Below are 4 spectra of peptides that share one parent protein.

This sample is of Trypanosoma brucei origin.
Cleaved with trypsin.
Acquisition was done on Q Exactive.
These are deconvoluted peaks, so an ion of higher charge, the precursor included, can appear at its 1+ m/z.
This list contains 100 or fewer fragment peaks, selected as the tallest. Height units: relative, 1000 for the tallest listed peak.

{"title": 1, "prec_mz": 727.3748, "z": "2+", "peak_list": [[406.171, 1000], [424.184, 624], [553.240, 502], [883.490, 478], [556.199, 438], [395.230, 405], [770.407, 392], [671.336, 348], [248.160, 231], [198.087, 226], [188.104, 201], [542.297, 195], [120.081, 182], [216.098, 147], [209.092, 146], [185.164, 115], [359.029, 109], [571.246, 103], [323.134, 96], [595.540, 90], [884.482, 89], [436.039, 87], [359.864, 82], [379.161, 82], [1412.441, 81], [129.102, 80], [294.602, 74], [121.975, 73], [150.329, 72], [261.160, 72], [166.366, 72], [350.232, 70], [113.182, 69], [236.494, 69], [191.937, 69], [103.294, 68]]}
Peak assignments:
248.160 y2+ +TK
395.230 y3+ +F
542.297 y4+ +F
671.336 y5+ +E
770.407 y6+ +V
883.490 y7+ +L
209.092 b2+ +[-17.0265]-QP
323.134 b3+ +N
424.184 b4+ +T
571.246 b5+ +F
129.102 y1-H2O+
406.171 b4-H2O+
553.240 b5-H2O+
188.104 NT-CO internal
198.087 NT-H2O internal
216.098 NT internal
261.160 FL internal
120.081 immonium F
Peptide call: [-17.0265]-QPNTFLVEFFTK
Estimated probability: 0.99

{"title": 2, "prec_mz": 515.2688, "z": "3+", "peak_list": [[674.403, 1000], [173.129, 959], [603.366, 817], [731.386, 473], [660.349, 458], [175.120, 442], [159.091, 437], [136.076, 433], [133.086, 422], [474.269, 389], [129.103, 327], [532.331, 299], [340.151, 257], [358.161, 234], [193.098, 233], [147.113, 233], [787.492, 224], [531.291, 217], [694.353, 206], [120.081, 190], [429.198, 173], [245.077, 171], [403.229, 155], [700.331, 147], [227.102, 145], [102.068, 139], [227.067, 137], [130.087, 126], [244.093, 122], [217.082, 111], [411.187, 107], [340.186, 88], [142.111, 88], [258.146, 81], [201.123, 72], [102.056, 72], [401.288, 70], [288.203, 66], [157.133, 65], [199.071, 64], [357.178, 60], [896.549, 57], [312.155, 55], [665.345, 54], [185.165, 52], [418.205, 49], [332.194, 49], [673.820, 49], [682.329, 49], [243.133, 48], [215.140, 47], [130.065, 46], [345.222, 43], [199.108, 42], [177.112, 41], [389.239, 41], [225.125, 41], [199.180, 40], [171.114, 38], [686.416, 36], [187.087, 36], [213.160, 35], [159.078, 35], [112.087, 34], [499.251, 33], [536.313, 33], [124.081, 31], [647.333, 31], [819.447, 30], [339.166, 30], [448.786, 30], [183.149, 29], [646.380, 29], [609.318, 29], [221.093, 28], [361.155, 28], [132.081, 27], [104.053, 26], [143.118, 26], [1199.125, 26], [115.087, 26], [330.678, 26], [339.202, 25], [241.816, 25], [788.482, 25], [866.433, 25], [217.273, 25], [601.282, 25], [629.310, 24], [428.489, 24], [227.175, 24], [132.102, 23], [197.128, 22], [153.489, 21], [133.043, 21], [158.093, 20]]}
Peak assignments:
175.120 y1+ +R
403.229 y3+ +LD
474.269 y4+ +A
660.349 y5+ +W
330.678 y5++
731.386 y6+ +A
361.155 b3+ +VC[+57.0215]T
700.331 b6+ +PEL
158.093 y1-NH3+
682.329 b6-H2O+
340.186 PEL internal
102.056 immonium E
112.087 immonium R-NH3
133.043 immonium C(cam)
159.091 immonium W
Peptide call: VC[+57.0215]TPELIAWALDR
Estimated probability: 0.98

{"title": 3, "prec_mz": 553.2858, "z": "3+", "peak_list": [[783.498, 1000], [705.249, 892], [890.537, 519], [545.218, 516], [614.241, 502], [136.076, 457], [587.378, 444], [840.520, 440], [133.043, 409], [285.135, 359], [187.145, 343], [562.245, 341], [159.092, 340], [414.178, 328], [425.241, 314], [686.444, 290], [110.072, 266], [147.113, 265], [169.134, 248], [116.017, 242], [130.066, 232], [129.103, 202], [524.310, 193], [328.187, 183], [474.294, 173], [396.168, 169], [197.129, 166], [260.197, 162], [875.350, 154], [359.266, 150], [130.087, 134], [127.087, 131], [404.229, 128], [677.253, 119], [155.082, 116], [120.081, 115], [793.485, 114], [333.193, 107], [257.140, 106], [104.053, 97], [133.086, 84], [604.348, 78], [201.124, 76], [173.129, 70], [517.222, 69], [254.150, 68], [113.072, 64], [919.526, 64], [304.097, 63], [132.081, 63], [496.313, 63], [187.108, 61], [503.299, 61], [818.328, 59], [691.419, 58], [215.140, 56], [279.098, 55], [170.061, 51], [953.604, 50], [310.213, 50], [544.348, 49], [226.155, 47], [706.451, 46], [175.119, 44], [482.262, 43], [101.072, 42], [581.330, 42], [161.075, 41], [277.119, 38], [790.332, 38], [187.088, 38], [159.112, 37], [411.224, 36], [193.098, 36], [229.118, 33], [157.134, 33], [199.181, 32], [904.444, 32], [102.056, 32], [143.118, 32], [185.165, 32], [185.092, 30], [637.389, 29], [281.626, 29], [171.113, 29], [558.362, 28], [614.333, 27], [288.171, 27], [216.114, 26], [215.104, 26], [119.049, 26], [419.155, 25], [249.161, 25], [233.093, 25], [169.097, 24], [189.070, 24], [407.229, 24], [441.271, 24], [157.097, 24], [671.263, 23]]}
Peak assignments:
147.113 y1+ +K
260.197 y2+ +L
359.266 y3+ +V
474.294 y4+ +D
587.378 y5+ +I
686.444 y6+ +V
783.498 y7+ +P
840.520 y8+ +G
953.604 y9+ +L
285.135 b2+ +HF
414.178 b3+ +E
545.218 b4+ +M
705.249 b5+ +C[+57.0215]
818.328 b6+ +L
875.350 b7+ +G
129.103 y1-H2O+
130.087 y1-NH3+
614.333 y11-NH3++
396.168 b3-H2O+
257.140 a2+
517.222 a4+
677.253 a5+
127.087 GP-CO internal
143.118 LG-CO internal
155.082 GP internal
169.134 PV-CO internal
171.113 LG internal
187.108 DV-CO internal
197.129 PV internal
201.124 ID-CO internal
215.104 DV internal
229.118 ID internal
254.150 GPV internal
277.119 FE internal
310.213 PVI internal
328.187 VID internal
425.241 PVID internal
441.271 IDVL internal
524.310 PVIDV internal
637.389 PVIDVL internal
102.056 immonium E
104.053 immonium M
110.072 immonium H
120.081 immonium F
133.043 immonium C(cam)
Peptide call: HFEMC[+57.0215]LGPVIDVLK
Estimated probability: 0.99

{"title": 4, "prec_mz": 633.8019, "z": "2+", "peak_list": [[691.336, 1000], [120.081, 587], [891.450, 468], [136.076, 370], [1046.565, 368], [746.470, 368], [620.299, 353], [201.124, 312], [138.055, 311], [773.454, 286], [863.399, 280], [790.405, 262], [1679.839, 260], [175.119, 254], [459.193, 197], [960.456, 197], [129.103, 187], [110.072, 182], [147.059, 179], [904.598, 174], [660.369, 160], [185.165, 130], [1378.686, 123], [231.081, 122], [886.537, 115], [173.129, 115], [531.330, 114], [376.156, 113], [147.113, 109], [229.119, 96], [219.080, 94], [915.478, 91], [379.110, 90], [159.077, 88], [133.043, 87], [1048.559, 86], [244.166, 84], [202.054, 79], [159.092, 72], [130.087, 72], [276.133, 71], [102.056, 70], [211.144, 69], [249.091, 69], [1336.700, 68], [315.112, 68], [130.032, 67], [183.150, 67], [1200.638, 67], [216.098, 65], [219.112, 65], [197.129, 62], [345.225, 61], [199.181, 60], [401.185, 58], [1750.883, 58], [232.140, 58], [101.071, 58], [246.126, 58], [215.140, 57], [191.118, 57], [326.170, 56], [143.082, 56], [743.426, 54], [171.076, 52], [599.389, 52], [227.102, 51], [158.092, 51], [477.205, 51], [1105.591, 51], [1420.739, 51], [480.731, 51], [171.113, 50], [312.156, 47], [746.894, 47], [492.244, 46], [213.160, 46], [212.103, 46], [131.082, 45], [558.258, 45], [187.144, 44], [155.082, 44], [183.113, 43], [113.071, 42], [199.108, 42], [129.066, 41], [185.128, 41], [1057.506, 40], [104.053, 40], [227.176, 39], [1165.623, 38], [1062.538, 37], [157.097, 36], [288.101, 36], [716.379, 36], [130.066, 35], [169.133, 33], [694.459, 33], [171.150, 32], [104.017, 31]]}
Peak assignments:
175.119 y1+ +R
492.244 y3+ +MW
620.299 y5+ +GA
691.336 y6+ +A
790.405 y7+ +V
891.450 y8+ +T
229.119 b2+ +DL
376.156 b3+ +M[+15.9949]
477.205 b4+ +T
158.092 y1-NH3+
312.156 b3-CH4SO+
459.193 b4-H2O+
558.258 b5-H2O+
201.124 a2+
104.053 immonium M
159.092 immonium W
Peptide call: DLM[+15.9949]TVAGAMWR
Estimated probability: 0.99

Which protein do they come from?
Protein kinase A regulatory subunit (Tb11.02.2210, Q385V6).

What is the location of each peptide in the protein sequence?
QPNTFLVEFFTK (22-33), DLMTVAGAMWR (251-261), VCTPELIAWALDR (324-336), HFEMCLGPVIDVLK (461-474).

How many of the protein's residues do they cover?
The sequence coverage is 50 of 499 residues, equal to 10%.